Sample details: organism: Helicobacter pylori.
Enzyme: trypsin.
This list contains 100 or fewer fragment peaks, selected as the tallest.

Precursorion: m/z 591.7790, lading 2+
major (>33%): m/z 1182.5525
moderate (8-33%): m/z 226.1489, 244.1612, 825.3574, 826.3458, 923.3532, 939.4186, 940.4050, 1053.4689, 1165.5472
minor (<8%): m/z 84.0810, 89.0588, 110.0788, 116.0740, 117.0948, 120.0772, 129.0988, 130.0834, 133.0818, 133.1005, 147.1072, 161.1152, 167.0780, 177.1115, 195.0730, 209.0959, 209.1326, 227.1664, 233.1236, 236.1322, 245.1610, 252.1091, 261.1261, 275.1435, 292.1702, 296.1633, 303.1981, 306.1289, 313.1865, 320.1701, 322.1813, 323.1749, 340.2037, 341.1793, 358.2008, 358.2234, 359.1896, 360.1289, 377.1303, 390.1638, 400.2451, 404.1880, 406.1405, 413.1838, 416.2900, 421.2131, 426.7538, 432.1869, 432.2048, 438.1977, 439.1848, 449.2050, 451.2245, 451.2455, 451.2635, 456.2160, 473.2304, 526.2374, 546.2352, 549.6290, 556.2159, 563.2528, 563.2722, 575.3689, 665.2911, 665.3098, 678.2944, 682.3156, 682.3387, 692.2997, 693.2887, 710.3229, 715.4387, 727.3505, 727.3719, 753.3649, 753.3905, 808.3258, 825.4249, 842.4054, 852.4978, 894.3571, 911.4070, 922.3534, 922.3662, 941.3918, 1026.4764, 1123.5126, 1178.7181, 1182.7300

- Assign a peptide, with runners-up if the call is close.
  RYENFDNPK, almost certain, 99%

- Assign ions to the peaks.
  147.1072 → y1
244.1612 → y2
358.2008 → y3
473.2304 → y4
432.2048 → y7^2
1026.4764 → y8
320.1701 → b2
449.2050 → b3
563.2528 → b4
710.3229 → b5
825.3574 → b6
413.1838 → b6^2
939.4186 → b7
129.0988 → y1-H2O
130.0834 → y1-NH3
341.1793 → y3-NH3
456.2160 → y4-NH3
432.1869 → b3-NH3
546.2352 → b4-NH3
692.2997 → b5-H2O
693.2887 → b5-NH3
808.3258 → b6-NH3
404.1880 → b6-H2O^2
922.3662 → b7-NH3
292.1702 → a2
421.2131 → a3
911.4070 → a7
1182.5525 → p
84.0810 → immonium K-NH3
120.0772 → immonium F
245.1610 → y2 isotope

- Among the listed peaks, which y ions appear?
  y1, y2, y3, y4, y7 and y8.